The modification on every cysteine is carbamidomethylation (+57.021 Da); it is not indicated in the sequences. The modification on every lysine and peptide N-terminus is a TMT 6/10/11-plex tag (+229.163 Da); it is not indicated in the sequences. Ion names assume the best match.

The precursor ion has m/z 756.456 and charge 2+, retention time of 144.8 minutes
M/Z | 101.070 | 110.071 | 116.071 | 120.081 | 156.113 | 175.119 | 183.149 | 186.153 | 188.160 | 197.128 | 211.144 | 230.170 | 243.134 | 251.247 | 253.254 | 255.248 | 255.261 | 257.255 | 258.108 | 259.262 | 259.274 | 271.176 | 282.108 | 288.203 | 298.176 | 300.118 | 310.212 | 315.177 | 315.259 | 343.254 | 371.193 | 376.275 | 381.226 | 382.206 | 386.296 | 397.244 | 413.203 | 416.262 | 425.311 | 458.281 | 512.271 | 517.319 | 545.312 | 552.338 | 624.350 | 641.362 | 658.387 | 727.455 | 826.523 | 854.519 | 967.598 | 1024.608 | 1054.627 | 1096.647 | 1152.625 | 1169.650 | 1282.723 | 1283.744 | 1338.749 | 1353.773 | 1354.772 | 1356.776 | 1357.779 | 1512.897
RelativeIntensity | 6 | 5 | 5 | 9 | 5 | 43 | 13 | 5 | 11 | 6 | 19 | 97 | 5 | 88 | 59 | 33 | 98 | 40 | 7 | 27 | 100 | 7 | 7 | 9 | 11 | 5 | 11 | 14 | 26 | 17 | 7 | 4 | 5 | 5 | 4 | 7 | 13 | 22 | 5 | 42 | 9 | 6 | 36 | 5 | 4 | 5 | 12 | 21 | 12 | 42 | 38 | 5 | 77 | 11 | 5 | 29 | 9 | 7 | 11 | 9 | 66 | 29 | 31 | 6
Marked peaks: y1 +R (175.119) | y2 +L (288.203) | y3 +Q (416.262) | y5 +LE (658.387) | y9 (1054.627) | y10 +D (1169.650) | b1 +I (343.254) | b2 +D (458.281) | b3 +S (545.312) | b6 +PLV (854.519) | b7 +L (967.598) | b8 +E (1096.647) | y2-NH3 (271.176) | y5-NH3 (641.362) | y10-NH3 (1152.625) | b4-H2O (624.350) | a1 (315.259) | a3 (517.319) | a6 (826.523) | DSP-H2O internal (282.108) | SPL internal (298.176) | DSP internal (300.118) | PLV internal (310.212) | LEQ internal (371.193) | SPLV internal (397.244) | DSPL internal (413.203) | PLVLE internal (552.338) | Q immonium (101.070) | intact tag (230.170)
Sequence: IDSPLVLEQLR
Chance of being right: 0.99
Alternative assignments: -
Modified residues: only the fixed ones
Formula: C65[13C]4H119N16[15N]O20
Calculated mass: 1510.8922 Da
Intensity explained: 44%
Cleavages seen: 8 of 10
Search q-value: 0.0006
Protein: Myosin heavy chain (MGAL_10B062845, A0A8B6EPW8)
Position in protein: 215-225
Taxon: Mytilus galloprovincialis
Measured neutral mass: 1510.897 Da
Residues whose order the peaks leave open: P4-V6

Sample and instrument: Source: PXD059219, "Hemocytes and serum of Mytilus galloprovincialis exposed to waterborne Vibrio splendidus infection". The sample was obtained from Mytilus galloprovincialis. The protease here was trypsin. Run on LTQ Orbitrap Elite.